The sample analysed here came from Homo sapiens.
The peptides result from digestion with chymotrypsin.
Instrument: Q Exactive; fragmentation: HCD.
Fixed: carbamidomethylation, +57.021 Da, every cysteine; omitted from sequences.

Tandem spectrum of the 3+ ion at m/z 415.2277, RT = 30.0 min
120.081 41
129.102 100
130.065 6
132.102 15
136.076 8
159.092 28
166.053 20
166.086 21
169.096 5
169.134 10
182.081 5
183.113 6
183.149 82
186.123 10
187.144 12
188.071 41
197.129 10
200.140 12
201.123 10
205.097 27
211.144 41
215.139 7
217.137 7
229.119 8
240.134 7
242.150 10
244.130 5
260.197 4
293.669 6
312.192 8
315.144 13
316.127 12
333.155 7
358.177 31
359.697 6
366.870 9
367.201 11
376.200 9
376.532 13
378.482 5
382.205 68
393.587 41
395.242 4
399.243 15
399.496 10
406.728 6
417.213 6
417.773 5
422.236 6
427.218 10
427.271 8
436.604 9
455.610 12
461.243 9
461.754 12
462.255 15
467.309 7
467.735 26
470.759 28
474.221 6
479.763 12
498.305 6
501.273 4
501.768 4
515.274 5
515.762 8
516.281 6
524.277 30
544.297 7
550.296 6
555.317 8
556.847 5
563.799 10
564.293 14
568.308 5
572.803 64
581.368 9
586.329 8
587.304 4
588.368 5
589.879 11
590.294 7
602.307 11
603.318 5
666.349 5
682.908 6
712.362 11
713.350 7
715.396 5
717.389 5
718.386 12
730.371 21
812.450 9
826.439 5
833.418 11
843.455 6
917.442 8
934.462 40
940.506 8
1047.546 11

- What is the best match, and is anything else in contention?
  VPLTDKEKQW
Est. probability: 0.99

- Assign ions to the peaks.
  y1 205.097; y2 333.155; y4 590.294; y5 718.386; y5^2 359.697; y6 833.418; y6^2 417.213; y7 934.462; y7^2 467.735; y8 1047.546; y8^2 524.277; y9^2 572.803; y9^3 382.205; b2 197.129; y2-H2O 315.144; y2-NH3 316.127; y7-NH3 917.442; y8-H2O^2 515.274; y8-NH3^2 515.762; y9-H2O^2 563.799; y9-NH3^2 564.293; a2 169.134; internal PLT 312.192; internal PLTD 427.218; internal TDKE 474.221; internal PLTDK 555.317; imm(W) 159.092